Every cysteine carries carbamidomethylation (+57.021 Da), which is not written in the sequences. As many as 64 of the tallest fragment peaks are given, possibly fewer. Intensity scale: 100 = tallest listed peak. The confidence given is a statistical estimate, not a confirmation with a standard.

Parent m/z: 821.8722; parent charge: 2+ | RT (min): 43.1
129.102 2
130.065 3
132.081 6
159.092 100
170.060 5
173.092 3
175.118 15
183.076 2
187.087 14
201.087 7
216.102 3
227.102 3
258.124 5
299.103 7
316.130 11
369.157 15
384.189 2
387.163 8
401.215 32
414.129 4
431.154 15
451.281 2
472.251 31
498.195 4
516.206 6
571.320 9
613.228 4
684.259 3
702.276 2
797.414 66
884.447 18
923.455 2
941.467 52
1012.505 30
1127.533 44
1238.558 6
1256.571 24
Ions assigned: [(159.092, "imm(W)"), (173.092, "a2"), (175.118, "y1"), (183.076, "b2-H2O"), (201.087, "b2"), (227.102, "internal PE"), (258.124, "internal AW"), (316.130, "internal WE"), (369.157, "b3-H2O"), (384.189, "y3-NH3"), (387.163, "b3"), (401.215, "y3"), (431.154, "internal WED"), (472.251, "y4"), (498.195, "b4-H2O"), (516.206, "b4"), (571.320, "y5"), (613.228, "b5-H2O"), (684.259, "b6-H2O"), (702.276, "b6"), (797.414, "y7"), (884.447, "y8"), (923.455, "y9-H2O"), (941.467, "y9"), (1012.505, "y10"), (1127.533, "y11"), (1238.558, "y12-H2O"), (1256.571, "y12")]
Proposed peptide: EAWEDAGSPEVAPER (0.99)
Precursor error: +1.7 ppm
Observed mass: 1641.730 Da
Order not shown by the fragments: E1-A2, P9-E10, P13-E14

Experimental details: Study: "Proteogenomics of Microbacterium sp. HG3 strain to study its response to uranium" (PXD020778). Organism(s): Microbacterium sp. Experimental condition: strain: HG3. Protease: trypsin. Acquisition was done on Q Exactive HF.